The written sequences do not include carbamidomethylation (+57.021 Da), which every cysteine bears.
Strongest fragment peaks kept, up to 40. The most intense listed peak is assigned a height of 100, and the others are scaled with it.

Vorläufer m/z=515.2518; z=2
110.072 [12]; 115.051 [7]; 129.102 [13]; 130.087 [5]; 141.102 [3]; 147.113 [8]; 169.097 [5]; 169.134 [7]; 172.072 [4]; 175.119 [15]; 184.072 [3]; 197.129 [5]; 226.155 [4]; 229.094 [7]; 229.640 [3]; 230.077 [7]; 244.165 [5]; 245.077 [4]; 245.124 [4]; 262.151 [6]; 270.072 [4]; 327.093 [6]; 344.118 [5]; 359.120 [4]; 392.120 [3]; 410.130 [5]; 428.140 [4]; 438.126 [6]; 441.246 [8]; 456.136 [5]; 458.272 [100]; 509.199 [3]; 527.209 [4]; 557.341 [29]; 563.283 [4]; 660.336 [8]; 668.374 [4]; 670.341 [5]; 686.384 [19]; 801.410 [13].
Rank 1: GGNDEVPVSR (0.99)
Molecular formula: C41H68N14O17
Calculated monoisotopic mass: 1028.4887 Da
Mass error: +0.3 ppm
Backbone bonds with an ion: 7 of 9
Protein match: Isocitrate dehydrogenase [NAD] subunit, mitochondrial (LOC118273801, A0A9R0EP66)
Location: 39-48
Residues whose order the peaks leave open: P7-V8
Peak identities:
458.272  y4
557.341  y5
686.384  y6
175.119  y1
801.410  y7
441.246  y4-NH3
169.134  int(VP-CO)
229.094  b3
115.051  b2
230.077  int(ND)
262.151  y2
327.093  b4-NH3
197.129  int(VP)
344.118  b4
456.136  b5-NH3
245.124  y2-NH3
359.120  int(NDE)
245.077  int(DE)
668.374  y6-H2O
172.072  int(GN)

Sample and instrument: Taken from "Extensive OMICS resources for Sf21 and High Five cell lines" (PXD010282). Species listed for the study: Spodoptera frugiperda and Trichoplusia ni. Sample details: strain: Sf21; material: cells; extract: tryptic peptides, high pH reversed-phase prefractionated; method: MaxQuant Andromeda peak list, HCD FTMS. Digest: trypsin. Where isotope peaks gave a fragment's charge, it was converted to its singly charged m/z.